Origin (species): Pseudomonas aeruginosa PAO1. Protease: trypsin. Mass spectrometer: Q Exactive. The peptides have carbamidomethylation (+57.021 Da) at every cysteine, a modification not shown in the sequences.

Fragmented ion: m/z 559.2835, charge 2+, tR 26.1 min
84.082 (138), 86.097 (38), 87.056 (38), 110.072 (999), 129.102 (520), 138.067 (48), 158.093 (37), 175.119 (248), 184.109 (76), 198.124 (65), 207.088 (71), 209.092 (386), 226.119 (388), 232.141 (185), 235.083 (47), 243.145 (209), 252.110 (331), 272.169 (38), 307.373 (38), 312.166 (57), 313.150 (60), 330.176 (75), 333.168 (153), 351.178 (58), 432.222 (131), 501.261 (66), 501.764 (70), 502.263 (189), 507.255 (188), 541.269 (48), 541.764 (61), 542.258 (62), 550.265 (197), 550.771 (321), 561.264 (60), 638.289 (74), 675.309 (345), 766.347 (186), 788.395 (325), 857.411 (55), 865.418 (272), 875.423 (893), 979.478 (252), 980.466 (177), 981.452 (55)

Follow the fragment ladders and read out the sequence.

For precursor m/z 559.2835 and charge 2+: neutral mass 1116.552 Da.

y series read C-terminus first; origin at water plus a proton (19.018):
y1 175.119: +156.101 = R
y2 232.141: +57.022 = G
y4 432.222: +200.081 = a gap that could be A + E
y5 561.264: +129.042 = E
y6 675.309: +114.045 = N
y7 788.395: +113.086 = L/I
y8 875.423: +87.028 = S
From the last y ion to the intact peptide (MH+): 242.14 = a gap that could be E + L/I, or K + N

b-ion series, N-terminus onward, starting at 1.007 (a proton):
b2 243.145: +242.138 = a gap that could be E + L/I, or K + N
b3 330.176: +87.031 = S

That gives (242.138 Da)SLNE(200.081 Da)GR; these steps do not settle the rest. Each L may be isoleucine.

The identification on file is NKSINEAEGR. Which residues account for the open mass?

242.138: NK, 242.138 by calculation
200.081: AE, 200.080 by calculation
Whole peptide: calculated 1116.552 Da, measured 1116.552.

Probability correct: 99%
Annotation: y1 (175.119); y2 (232.141); y4 (432.222); y5 (561.264); y6 (675.309); y7 (788.395); y8 (875.423); y9++ (502.263); b2 (243.145); b3 (330.176); y1-NH3 (158.093); y8-H2O (857.411); b2-NH3 (226.119); b3-H2O (312.166); b3-NH3 (313.150); a1 (87.056); p-NH3++ (550.771); Imm-K-NH3 (84.082); Imm-L/I (86.097)
Probably co-isolated: HNVQGEYNR, charge 2, m/z 558.76; its peaks: b2 (252.110); b3 (351.178); y5 (638.289); y6 (766.347); y7 (865.418)